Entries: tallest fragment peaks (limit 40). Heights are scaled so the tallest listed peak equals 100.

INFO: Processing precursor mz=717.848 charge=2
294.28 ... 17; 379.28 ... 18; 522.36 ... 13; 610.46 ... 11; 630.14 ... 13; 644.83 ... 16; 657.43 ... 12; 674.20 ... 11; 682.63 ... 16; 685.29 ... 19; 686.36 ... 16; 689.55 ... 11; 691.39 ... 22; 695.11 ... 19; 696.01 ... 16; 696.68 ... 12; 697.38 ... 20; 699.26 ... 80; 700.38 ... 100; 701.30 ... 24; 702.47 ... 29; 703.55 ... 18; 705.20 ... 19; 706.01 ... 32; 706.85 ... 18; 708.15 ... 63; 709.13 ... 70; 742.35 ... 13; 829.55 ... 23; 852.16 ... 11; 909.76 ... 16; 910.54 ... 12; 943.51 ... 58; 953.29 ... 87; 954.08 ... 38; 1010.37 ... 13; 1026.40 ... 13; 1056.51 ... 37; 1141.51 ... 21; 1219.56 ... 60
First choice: SQYINSGYLDFK - 99%
Theoretical neutral mass: 1433.6827 Da
Explained intensity: 33%
Cleavages seen: 9 of 11
Observed mass: 1433.681 Da
Order not shown by the fragments: S1-Q2, F11-K12
Marked peaks:
| m/z | ion |
|---|---|
| 294.28 | y2 |
| 522.36 | y4 |
| 685.29 | y5 |
| 742.35 | y6 |
| 829.55 | y7 |
| 943.51 | y8 |
| 1056.51 | y9 |
| 1219.56 | y10 |
| 610.46 | y10 2+ |
| 379.28 | b3 |
| 1026.40 | b9 |
| 1141.51 | b10 |
| 709.13 | precursor-H2O 2+ |

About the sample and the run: Species in the dataset: Bathymodiolus thermophilus and Bathymodiolus azoricus. Experimental condition: material: gill tissue. Cleaved with trypsin. Expect fragment mass errors of up to 0.5 m/z.